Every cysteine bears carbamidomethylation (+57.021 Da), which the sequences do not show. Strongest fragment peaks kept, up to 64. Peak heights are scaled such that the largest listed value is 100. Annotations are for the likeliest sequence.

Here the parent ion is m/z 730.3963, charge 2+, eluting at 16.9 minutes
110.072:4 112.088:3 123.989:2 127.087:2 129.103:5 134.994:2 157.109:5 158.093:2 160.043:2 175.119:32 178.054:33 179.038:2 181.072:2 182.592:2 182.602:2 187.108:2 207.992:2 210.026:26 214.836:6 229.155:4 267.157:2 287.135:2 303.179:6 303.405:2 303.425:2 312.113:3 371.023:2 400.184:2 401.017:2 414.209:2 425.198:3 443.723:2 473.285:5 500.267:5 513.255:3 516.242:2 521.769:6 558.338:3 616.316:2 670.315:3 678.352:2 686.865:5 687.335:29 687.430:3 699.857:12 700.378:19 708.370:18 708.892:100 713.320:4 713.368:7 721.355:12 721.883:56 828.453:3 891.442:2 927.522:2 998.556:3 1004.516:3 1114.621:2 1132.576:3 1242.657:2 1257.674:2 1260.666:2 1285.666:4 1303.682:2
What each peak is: {"immonium R-NH3": 112.09, "y1-H2O": 157.11, "y1-NH3": 158.09, "y1": 175.12, "y2-NH3": 287.14, "y5-NH3": 516.24, "precursor-NH3++": 721.88, "b6": 828.45, "y8": 891.44, "b7": 927.52, "b8": 998.56, "y9": 1004.52, "y10": 1132.58, "a11": 1257.67, "b11": 1285.67, "y11": 1303.68}
Peptide: RK[Carbamyl]QLQMVAGTER 80%; [Carbamyl]-RKQLQMVAGTER 5%
The fragments leave the site open.
Protein's organism: Candidatus Nitrospira

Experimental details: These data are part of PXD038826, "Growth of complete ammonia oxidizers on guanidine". Sample species: Candidatus Nitrospira inopinata. Proteins were subjected to digestion with trypsin. Acquisition: HCD on Q Exactive HF.